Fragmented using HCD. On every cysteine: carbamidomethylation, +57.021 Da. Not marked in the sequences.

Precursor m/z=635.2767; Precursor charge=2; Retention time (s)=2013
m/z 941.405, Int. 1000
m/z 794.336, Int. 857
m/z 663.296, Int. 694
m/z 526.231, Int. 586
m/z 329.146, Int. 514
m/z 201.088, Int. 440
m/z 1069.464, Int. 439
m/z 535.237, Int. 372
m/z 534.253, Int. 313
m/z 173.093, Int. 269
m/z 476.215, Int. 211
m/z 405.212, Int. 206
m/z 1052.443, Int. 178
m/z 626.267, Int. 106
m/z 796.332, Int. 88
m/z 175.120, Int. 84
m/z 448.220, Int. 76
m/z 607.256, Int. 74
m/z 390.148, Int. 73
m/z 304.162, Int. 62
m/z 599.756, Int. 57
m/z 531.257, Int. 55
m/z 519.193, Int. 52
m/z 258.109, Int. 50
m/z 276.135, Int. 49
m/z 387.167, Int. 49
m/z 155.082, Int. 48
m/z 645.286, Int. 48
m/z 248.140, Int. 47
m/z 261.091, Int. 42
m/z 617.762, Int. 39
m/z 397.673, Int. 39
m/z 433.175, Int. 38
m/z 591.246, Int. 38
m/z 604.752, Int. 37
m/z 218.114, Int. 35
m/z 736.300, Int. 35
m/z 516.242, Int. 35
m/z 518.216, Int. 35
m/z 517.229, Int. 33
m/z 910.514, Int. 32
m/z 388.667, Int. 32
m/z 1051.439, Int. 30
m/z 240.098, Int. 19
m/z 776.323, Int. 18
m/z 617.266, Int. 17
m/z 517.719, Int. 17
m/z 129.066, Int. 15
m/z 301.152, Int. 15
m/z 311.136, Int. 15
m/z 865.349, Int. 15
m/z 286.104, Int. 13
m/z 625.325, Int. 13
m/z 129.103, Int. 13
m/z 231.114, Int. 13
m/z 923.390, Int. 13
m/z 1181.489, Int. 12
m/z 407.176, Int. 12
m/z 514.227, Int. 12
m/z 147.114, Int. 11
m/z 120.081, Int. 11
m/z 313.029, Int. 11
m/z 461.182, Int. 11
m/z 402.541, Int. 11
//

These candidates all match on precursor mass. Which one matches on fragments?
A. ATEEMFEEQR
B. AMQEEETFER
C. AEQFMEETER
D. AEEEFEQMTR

Option C: AEQFMEETER. Tally of matched b and y ions: 3 for A, 3 for B, 17 for C and 5 for D.

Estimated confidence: 99%
Ions assigned: 120.081 = immonium F, 173.093 = a2, 175.120 = y1, 201.088 = b2, 240.098 = internal EQ-18, 248.140 = internal QF-28, 258.109 = internal EQ, 261.091 = internal ME, 276.135 = internal QF, 301.152 = a3, 304.162 = y2, 311.136 = b3-18, 329.146 = b3, 388.667 = y6-18^2, 397.673 = y6^2, 405.212 = y3, 407.176 = internal QFM, 448.220 = a4, 476.215 = b4, 516.242 = y4-18, 517.229 = y4-17, 526.231 = y8-18^2, 534.253 = y4, 535.237 = y8^2, 591.246 = y9-17^2, 599.756 = y9^2, 607.256 = b5, 626.267 = precursor-18^2, 645.286 = y5-18, 663.296 = y5, 736.300 = b6, 776.323 = y6-18, 794.336 = y6, 865.349 = b7, 923.390 = y7-18, 941.405 = y7, 1052.443 = y8-17, 1069.464 = y8, 1181.489 = y9-17